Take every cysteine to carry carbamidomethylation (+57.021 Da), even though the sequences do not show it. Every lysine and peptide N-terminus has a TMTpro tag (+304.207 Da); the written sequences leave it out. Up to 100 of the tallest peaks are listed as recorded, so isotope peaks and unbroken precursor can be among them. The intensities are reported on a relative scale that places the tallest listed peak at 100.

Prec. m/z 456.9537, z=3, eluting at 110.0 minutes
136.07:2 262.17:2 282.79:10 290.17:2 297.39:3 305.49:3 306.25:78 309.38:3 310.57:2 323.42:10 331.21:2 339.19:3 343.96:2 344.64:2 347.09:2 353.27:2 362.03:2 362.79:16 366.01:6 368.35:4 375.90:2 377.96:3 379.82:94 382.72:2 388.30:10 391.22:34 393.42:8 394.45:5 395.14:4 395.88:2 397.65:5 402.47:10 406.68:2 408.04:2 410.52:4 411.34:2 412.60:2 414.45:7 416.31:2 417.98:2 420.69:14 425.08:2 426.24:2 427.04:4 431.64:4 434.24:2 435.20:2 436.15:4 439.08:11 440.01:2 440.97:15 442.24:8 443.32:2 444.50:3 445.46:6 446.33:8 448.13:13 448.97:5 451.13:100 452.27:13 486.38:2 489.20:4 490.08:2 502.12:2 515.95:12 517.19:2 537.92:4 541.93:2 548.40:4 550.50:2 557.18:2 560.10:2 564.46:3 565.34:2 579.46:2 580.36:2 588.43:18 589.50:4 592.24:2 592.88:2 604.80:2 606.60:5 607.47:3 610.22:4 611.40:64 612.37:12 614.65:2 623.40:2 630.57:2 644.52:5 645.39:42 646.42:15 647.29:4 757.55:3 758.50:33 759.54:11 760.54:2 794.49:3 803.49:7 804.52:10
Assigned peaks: 611.40 (y2 +CK); 306.25 (y2++); 362.79 (y3++ +L); 391.22 (y4++ +G); 440.97 (y5++ +V); 588.43 (b3 +ALV); 645.39 (b4 +G); 323.42 (b4++); 758.50 (b5 +L); 379.82 (b5++); 434.24 (y1-NH3); 589.50 (b3 isotope); 612.37 (y2 isotope); 646.42 (b4 isotope); 759.54 (b5 isotope)
Top hit: ALVGLCK
Estimated confidence: secure
Close rivals: n/a
Modified residues: only the fixed ones; Calculated monoisotopic mass: 1367.8456 Da; Intensity explained: 51%; Source protein: Protein unc-45 homolog A (UNC45A, Q9H3U1); Residues: 498-504; Species: Homo sapiens; Observed mass: 1367.839 Da; Residues the ladder does not order: A1-L2, C6-K7

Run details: The sample was prepared from Homo sapiens. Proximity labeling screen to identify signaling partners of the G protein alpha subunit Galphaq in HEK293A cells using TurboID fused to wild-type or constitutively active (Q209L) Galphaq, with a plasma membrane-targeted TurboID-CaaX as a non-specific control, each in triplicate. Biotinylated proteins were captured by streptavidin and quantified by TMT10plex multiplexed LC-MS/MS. Sample details: strain: HEK293A; material: cells; extract: streptavidin pulldown of biotinylated proteins; multiplexed conditions: Galphaq(Q209L)-TurboID, Galphaq(wild type)-TurboID, TurboID-CaaX control. The protein sample was treated with trypsin for digestion. MS/MS on Orbitrap Fusion, fragmentation by CID. Low-resolution MS/MS; allow 0.5 m/z on fragment masses.